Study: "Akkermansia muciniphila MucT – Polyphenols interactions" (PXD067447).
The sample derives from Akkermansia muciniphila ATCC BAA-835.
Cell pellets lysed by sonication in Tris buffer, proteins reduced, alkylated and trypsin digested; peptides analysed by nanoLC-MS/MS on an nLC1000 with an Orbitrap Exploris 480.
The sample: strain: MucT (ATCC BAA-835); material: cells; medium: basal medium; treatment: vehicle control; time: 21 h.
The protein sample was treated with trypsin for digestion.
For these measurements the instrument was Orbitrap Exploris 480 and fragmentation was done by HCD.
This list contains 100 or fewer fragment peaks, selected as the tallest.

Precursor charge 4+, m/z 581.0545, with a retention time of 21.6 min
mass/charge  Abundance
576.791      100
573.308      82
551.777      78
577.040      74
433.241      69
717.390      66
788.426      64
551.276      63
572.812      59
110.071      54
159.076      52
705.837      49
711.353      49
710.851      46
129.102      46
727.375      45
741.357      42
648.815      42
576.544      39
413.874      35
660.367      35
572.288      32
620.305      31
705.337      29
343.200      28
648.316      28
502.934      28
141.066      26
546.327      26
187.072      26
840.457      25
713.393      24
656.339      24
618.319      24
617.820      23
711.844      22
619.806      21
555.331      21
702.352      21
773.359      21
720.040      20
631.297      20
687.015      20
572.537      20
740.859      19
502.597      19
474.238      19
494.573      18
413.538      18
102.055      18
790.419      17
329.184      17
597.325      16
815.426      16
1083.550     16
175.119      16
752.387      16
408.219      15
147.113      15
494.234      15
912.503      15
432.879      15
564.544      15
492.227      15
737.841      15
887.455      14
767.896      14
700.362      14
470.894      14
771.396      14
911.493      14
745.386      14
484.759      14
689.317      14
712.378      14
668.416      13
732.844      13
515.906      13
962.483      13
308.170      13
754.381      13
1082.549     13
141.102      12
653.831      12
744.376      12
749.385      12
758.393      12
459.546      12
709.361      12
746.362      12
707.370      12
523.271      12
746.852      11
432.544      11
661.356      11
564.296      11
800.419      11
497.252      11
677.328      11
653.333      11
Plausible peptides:
1. GEGIHHIAFKTNDIAGNISQAK, near certain, 99%
Share of listed intensity explained: 41%
Backbone bonds with an ion: 14 of 21
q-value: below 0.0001
Measured neutral mass: 2320.189 Da
Residues the ladder does not order: G1-E2, G3-H5, K10-N12, S19-A21
Assignments:
- imm E, 102.055
- imm H, 110.071
- y1-H2O, 129.102
- y1, 147.113
- a2, 159.076
- b2, 187.072
- internal-GIH, 308.170
- y3-NH3, 329.184
- b8²⁺, 408.219
- y4, 433.241
- b13³⁺, 474.238
- b5, 494.234
- y14³⁺, 502.934
- y5, 546.327
- precursor-H2O⁴⁺, 576.544
- precursor-NH3⁴⁺, 576.791
- precursor-NH3⁴⁺ isotope, 577.040
- b6, 631.297
- b12²⁺, 653.333
- b12²⁺ isotope, 653.831
- y6, 660.367
- y7-NH3, 700.362
- b13²⁺, 710.851
- b13²⁺ isotope, 711.353
- y20³⁺, 712.378
- y7, 717.390
- b7, 744.376
- y14-NH3²⁺, 745.386
- b14-H2O²⁺, 758.393
- y8-NH3, 771.396
- y8, 788.426
- b8, 815.426
- b9, 962.483